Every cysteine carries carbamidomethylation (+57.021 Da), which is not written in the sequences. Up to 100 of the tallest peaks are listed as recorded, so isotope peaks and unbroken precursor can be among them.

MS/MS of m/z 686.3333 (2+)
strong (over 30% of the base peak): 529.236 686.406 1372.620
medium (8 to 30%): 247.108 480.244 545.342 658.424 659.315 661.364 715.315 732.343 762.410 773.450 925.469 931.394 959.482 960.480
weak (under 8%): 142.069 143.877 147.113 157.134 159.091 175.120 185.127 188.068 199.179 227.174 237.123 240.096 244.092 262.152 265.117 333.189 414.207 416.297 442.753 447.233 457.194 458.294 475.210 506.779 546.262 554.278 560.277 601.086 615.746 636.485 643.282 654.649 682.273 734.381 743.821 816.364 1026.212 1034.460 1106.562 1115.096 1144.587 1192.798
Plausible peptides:
1) LADM(+15.99)YTTLNASR - 0.90
Modifications: oxidation on M4; Molecular formula: C57H94N16O21S; Mass error: +1.5 ppm; Intensity explained: 9%; Bond coverage: 8 of 11; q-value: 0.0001; Protein's organism: Caenorhabditis elegans; Measured neutral mass: 1370.652 Da
Peaks accounted for: 157.13 -> a2; 175.12 -> y1; 185.13 -> b2; 262.15 -> y2; 333.19 -> y3; 447.23 -> y4; 661.36 -> y6; 762.41 -> y7; 925.47 -> y8

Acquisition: The biological material was derived from Caenorhabditis elegans. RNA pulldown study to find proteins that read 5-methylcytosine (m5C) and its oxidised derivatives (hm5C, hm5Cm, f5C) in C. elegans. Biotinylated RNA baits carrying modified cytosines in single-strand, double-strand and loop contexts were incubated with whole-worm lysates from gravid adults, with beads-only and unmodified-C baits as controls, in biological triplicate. Conditions of this sample: material: whole worm lysate, RNA bait pulldown; time: gravid adult; medium: NGM plates with E. coli HB101. Enzymatic digestion was performed using trypsin. Which instrument? Q Exactive. The peak lists were processed by MaxQuant, which moves fragments of known charge to their 1+ m/z.